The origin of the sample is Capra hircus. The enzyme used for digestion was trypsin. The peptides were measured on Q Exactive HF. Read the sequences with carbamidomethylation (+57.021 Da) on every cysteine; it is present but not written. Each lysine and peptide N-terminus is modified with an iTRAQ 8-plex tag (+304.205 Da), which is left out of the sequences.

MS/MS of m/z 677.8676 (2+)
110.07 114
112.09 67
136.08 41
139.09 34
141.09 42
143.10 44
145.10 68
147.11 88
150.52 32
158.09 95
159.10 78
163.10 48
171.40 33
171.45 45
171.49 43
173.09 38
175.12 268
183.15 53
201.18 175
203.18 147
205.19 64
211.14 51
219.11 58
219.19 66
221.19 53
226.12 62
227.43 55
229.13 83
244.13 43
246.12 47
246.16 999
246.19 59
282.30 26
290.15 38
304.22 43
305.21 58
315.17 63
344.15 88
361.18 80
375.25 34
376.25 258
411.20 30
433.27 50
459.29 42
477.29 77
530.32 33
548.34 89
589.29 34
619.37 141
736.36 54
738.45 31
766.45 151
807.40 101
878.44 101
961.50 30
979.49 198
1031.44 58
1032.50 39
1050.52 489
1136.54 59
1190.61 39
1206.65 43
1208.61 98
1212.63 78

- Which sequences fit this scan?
  #1 ATAAFVEDAR 99%

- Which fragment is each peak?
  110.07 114 ?
112.09 67 R-NH3 immonium
136.08 41 ?
139.09 34 ?
141.09 42 ?
143.10 44 ?
145.10 68 ?
147.11 88 ?
150.52 32 ?
158.09 95 y(1)-NH3
159.10 78 ?
163.10 48 ?
171.40 33 ?
171.45 45 ?
171.49 43 ?
173.09 38 internal TA
175.12 268 y(1)
183.15 53 ?
201.18 175 ?
203.18 147 ?
205.19 64 ?
211.14 51 ?
219.11 58 internal AF
219.19 66 ?
221.19 53 ?
226.12 62 internal TAA-H2O
227.43 55 ?
229.13 83 y(2)-NH3
244.13 43 internal TAA
246.12 47 ?
246.16 999 y(2)
246.19 59 ?
282.30 26 ?
290.15 38 internal AAF
304.22 43 ?
305.21 58 ?
315.17 63 ?
344.15 88 y(3)-NH3
361.18 80 y(3)
375.25 34 ?
376.25 258 b(1)
411.20 30 ?
433.27 50 ?
459.29 42 b(2)-H2O
477.29 77 b(2)
530.32 33 b(3)-H2O
548.34 89 b(3)
589.29 34 y(5)
619.37 141 b(4)
736.36 54 y(6)
738.45 31 ?
766.45 151 b(5)
807.40 101 y(7)
878.44 101 y(8)
961.50 30 ?
979.49 198 y(9)
1031.44 58 ?
1032.50 39 ?
1050.52 489 ?
1136.54 59 ?
1190.61 39 ?
1206.65 43 ?
1208.61 98 ?
1212.63 78 ?

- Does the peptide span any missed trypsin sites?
  Missed sites: 0.

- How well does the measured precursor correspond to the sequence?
  The error is +0.8 ppm, given a calculated m/z of 677.8670.

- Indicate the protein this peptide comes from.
  tRNA synthetases class I catalytic domain-containing protein (A0A8C2NWR4), residues 444 to 453 (other genes whose proteins hold it: 1).